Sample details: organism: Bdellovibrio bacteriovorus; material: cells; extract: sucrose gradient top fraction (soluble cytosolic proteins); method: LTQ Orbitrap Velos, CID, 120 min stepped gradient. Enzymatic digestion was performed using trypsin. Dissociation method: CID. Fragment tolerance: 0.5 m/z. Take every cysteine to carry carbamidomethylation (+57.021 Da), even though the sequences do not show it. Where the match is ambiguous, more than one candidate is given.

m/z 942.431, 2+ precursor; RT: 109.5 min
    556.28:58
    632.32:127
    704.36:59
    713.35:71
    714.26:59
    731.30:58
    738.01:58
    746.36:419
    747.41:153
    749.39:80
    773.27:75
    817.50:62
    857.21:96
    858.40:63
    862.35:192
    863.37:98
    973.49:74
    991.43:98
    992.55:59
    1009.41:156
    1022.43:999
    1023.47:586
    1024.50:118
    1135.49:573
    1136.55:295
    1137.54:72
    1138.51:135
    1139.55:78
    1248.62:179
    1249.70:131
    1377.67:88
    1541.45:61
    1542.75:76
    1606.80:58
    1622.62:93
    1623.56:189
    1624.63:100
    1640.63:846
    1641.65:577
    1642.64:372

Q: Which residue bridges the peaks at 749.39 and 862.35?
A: Measured gap 112.96 versus residue mass 113.08: a match to leucine or isoleucine (L/I).

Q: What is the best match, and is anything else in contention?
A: ASSTCELLFENCEVPK
Assignment confidence: 0.99
Not ruled out: none in contention

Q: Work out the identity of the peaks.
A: 632.32 (y5); 731.30 (b7-H2O); 746.36 (y6); 747.41 (y6 isotope); 749.39 (b7); 862.35 (b8); 863.37 (b8 isotope); 991.43 (b9-H2O); 992.55 (b9-H2O isotope); 1009.41 (b9); 1022.43 (y8); 1023.47 (y8 isotope); 1135.49 (y9); 1136.55 (y9 isotope); 1138.51 (b10); 1139.55 (b10 isotope); 1248.62 (y10); 1249.70 (y10 isotope); 1377.67 (y11); 1622.62 (b14-H2O); 1640.63 (b14); 1641.65 (b14 isotope)

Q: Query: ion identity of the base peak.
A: That's y8 at m/z 1022.43, in other words the last 8 residues (FENCEVPK), charge 1+.